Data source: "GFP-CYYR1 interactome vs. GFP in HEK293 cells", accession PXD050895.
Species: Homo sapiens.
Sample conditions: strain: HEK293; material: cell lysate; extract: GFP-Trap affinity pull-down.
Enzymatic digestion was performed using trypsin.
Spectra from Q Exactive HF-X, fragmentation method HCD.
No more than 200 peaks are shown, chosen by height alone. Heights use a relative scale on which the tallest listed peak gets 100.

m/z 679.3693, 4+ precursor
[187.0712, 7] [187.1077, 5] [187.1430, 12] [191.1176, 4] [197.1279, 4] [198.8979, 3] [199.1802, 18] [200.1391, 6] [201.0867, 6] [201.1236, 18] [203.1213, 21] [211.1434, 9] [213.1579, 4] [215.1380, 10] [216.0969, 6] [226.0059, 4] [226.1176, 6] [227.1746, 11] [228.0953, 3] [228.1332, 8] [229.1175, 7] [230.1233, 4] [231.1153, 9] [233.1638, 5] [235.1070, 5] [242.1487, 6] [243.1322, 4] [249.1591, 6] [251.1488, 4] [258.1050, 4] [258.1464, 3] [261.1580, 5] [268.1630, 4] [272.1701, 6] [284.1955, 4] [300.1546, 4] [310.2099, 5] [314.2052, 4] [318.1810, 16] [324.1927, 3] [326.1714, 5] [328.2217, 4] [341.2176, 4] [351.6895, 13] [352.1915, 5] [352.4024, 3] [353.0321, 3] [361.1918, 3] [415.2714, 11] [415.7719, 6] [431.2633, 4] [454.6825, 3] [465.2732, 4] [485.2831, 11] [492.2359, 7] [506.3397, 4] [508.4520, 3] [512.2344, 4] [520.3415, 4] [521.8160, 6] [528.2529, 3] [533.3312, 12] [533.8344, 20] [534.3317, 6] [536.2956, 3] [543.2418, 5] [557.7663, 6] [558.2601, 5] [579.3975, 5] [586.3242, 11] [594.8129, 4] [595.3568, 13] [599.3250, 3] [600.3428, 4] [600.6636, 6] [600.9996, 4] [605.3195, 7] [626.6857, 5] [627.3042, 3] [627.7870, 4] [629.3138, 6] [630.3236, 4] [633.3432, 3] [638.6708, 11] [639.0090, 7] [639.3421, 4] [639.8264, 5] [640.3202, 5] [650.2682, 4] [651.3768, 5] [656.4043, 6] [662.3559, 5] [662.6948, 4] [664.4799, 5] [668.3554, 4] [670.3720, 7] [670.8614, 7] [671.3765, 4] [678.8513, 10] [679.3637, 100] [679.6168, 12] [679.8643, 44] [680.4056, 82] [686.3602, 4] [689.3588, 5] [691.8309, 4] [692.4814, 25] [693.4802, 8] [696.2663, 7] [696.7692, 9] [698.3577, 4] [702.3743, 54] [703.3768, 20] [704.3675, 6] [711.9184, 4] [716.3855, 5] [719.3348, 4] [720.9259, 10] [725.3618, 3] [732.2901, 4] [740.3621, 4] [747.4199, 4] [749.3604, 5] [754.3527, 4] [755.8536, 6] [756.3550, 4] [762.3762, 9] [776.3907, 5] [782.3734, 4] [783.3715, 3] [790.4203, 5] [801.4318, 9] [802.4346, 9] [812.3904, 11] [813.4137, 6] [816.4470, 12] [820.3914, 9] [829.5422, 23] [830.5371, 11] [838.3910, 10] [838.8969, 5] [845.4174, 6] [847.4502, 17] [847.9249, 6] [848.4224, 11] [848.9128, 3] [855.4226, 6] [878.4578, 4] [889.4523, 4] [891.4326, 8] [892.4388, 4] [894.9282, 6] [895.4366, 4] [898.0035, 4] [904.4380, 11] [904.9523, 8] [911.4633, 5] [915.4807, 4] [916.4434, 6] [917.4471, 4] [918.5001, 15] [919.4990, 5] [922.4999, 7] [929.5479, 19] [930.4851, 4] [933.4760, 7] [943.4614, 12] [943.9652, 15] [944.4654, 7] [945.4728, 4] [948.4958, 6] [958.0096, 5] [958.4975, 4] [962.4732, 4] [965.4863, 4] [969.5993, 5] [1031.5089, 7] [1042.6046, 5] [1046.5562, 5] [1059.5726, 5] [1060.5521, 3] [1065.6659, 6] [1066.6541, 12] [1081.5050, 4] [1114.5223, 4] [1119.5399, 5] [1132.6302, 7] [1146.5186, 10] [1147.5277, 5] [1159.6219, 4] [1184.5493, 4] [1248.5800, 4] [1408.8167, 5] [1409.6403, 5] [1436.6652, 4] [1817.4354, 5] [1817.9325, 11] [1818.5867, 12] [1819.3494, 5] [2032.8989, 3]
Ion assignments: 228.1332 = internal LGG | 268.1630 = internal PLG | 310.2099 = internal PVL | 351.6895 = y5^2 | 352.1915 = y5^2 isotope | 361.1918 = y2 | 415.2714 = b7^2 | 415.7719 = b7^2 isotope | 492.2359 = y3 | 520.3415 = b9^2 | 579.3975 = b5 | 600.3428 = b16^3 | 605.3195 = y4 | 629.3138 = y16^3 | 638.6708 = b17^3 | 639.0090 = b17^3 isotope | 639.3421 = b17^3 2nd isotope | 664.4799 = a6 | 679.3637 = precursor^4 | 679.6168 = precursor^4 isotope | 692.4814 = b6 | 693.4802 = b6 isotope | 702.3743 = y5 | 703.3768 = y5 isotope | 711.9184 = b13-H2O^2 | 720.9259 = b13^2 | 801.4318 = y6 | 802.4346 = y6 isotope | 829.5422 = b7 | 838.3910 = y14^2 | 838.8969 = y14^2 isotope | 847.4502 = b22^3 | 894.9282 = y15^2 | 895.4366 = y15^2 isotope | 943.4614 = y16^2 | 943.9652 = y16^2 isotope | 944.4654 = y16^2 2nd isotope | 948.4958 = b17-H2O^2 | 1031.5089 = y8 | 1046.5562 = b19-H2O^2 | 1146.5186 = y9 | 1147.5277 = y9 isotope
Proposed peptide: RPVLLLHPLGGWTKDDDVPLMWR
Confidence in the match: near certain, 99%
Modifications: none
Elemental formula: C126H196N34O31S
Calculated monoisotopic mass: 2713.4526 Da
Explained intensity: 32%
Bond coverage: 15 of 22
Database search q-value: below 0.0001
Taxon: Homo sapiens
Observed mass: 2713.448 Da